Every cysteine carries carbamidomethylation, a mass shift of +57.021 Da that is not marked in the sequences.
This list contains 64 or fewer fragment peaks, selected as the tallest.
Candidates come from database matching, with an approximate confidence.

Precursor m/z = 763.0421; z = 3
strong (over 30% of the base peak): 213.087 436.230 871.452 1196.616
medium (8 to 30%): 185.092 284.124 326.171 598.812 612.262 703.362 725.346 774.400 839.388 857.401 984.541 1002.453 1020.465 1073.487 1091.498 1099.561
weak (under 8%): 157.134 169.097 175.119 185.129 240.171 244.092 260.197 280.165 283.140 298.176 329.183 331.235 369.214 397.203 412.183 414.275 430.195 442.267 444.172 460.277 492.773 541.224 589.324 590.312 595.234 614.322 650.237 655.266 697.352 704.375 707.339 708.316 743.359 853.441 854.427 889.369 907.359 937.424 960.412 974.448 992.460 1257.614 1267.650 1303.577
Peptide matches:
1) LATGVGDEGGYAPDLPANEEALK, 99%
Modifications: none; Chemical formula: C99H155N25O37; Precursor mass error: +1.3 ppm; Backbone bonds with an ion: 15 of 22; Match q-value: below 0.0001; Source protein: Enolase (eno, Q1D401); Location: 198-220; Protein's organism: Myxococcus xanthus; Precursor neutral mass: 2286.104 Da
What each peak is: y8 = 871.45 | internal-PD = 213.09 | y11 = 1196.62 | y8²⁺ = 436.23 | internal-PDL = 326.17 | y7 = 774.40 | y11²⁺ = 598.81 | y9 = 984.54 | b10-H2O = 839.39 | y6 = 703.36 | b10 = 857.40 | b11-H2O = 1002.45 | internal-PANEEA = 612.26 | b12-H2O = 1073.49 | y10 = 1099.56 | b8-H2O = 725.35 | internal-PD-CO = 185.09 | internal-APD = 284.12 | b11 = 1020.47 | b12 = 1091.50 | internal-PANEE = 541.22 | internal-PANE = 412.18 | b2 = 185.13 | a2 = 157.13 | y4 = 460.28 | b5 = 442.27 | y3 = 331.24 | internal-AP = 169.10 | y9²⁺ = 492.77 | internal-PAN = 283.14 | y20-H2O²⁺ = 992.46 | b14 = 1303.58 | y5 = 589.32 | y2 = 260.20 | b8 = 743.36 | internal-ATGV = 329.18 | y8-NH3 = 854.43 | internal-ANEE = 444.17 | y8-H2O = 853.44 | internal-NE = 244.09 | y12 = 1267.65

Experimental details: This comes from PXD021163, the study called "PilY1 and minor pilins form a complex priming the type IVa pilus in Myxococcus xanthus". Taxonomy: Myxococcus xanthus DK 1622. Experimental condition: strain: DK1622 derivative. Protein digestion was performed with trypsin. The experiment used Q Exactive as its mass spectrometer.